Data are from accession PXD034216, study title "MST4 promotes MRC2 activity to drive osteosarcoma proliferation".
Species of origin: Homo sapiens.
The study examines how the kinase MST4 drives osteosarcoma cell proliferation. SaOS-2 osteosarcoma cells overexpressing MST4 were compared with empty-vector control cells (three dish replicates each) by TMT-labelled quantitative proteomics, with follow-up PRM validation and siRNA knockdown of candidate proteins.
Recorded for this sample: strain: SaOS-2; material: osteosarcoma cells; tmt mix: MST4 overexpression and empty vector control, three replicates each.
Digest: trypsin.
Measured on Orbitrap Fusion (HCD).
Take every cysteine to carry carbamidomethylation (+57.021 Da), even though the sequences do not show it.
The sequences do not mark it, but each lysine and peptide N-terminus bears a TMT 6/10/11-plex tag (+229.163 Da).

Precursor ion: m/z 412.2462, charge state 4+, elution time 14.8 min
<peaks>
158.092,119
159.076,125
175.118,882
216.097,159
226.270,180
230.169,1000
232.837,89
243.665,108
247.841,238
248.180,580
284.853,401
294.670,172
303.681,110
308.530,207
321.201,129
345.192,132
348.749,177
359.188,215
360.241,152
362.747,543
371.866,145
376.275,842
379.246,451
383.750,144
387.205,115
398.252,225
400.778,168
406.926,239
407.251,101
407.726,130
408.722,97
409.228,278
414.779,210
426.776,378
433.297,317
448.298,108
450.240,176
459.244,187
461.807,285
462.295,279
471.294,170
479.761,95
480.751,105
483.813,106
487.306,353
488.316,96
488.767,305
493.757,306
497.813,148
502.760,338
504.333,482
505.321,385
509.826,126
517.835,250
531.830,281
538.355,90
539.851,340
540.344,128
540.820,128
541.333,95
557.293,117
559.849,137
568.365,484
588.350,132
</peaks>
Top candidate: KHQAAM(+15.99)EK [0.99]
Chemical formula: C63[13C]12H127N16[15N]3O19S; Precursor error: -2.0 ppm; Explained intensity: 30%; Cleavages seen: 6 of 7; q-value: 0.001; Observed mass: 1644.956 Da
Fragment ions: 230.17 is cleaved tag, 284.85 is b3^3+, 308.53 is b4^3+, 362.75 is b2^2+, 376.28 is y1, 426.78 is b3^2+, 462.30 is b4^2+, 487.31 is y2-18, 497.81 is b5^2+, 505.32 is y2, 588.35 is y3-64